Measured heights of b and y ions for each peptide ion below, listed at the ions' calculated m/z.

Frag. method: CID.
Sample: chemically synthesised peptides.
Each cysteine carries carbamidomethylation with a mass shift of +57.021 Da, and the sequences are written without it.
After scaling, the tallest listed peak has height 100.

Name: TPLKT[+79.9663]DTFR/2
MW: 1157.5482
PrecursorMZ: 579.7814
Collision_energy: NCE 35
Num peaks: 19
175.119 5 y1
199.108 7 b2
312.192 28 b3
322.187 16 y2
419.191 3 b7 2+
423.235 78 y3
424.189 27 y6 2+
440.287 45 b4
480.731 100 y7 2+
529.258 71 y8 2+
538.262 40 y4
621.301 85 b5
719.276 22 y5
736.328 28 b6
837.375 4 b7
847.371 23 y6
960.455 17 y7
984.444 8 b8
1057.508 1 y8

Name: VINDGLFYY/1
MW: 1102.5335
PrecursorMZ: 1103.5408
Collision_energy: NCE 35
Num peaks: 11
345.145 1 y2
442.230 4 b4
492.213 4 y3
499.251 9 b5
605.297 4 y4
612.335 23 b6
662.318 3 y5
759.404 53 b7
777.345 5 y6
891.388 23 y7
922.467 100 b8

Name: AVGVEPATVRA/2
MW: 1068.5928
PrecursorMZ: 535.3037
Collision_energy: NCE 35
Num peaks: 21
171.113 6 b2
228.134 9 b3
246.156 4 y2
307.685 3 y6 2+
327.203 20 b4
345.224 3 y3
372.206 5 y7 2+
421.740 3 y8 2+
446.272 5 y4
450.251 12 y9 2+
456.245 40 b5
490.780 10 b10 2+
499.785 13 y10 2+
517.309 13 y5
614.362 100 y6
624.335 2 b7
725.383 4 b8
743.405 80 y7
824.451 3 b9
842.473 4 y8
899.495 38 y9

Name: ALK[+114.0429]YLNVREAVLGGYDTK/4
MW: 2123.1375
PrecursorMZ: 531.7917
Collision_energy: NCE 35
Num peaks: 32
185.128 1 b2
248.160 7 y2
263.629 2 y4 2+
292.140 2 y5 2+
320.650 20 y6 2+
363.187 4 y3
377.193 26 y7 2+
401.228 2 b9 3+
409.232 1 b6 2+
424.907 6 b10 3+
427.266 1 b3
457.930 8 b11 3+
458.766 1 b7 2+
495.624 20 b12 3+
512.279 26 y14 3+
514.631 32 b13 3+
526.251 2 y4
583.272 13 y5
587.993 1 b15 3+
604.817 2 y11 2+
626.335 3 b16 3+
636.857 21 b10 2+
640.294 52 y6
647.346 6 y16 3+
654.351 2 y12 2+
660.018 3 b17 3+
686.391 100 b11 2+
711.373 3 y13 2+
742.933 18 b12 2+
753.378 7 y7
771.444 4 b13 2+
799.954 4 b14 2+

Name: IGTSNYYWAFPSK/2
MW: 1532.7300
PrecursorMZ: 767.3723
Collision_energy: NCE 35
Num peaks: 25
234.145 4 y2
272.160 2 b3
331.198 100 y3
359.193 2 b4
473.235 4 b5
478.266 70 y4
549.303 37 y5
588.280 1 y9 2+
631.796 1 y10 2+
636.299 8 b6
682.320 11 y11 2+
710.830 6 y12 2+
735.382 50 y6
799.362 6 b7
898.446 75 y7
985.441 7 b8
1056.479 21 b9
1061.509 36 y8
1175.552 26 y9
1203.547 42 b10
1262.584 17 y10
1300.600 1 b11
1363.632 4 y11
1387.632 3 b12
1420.653 8 y12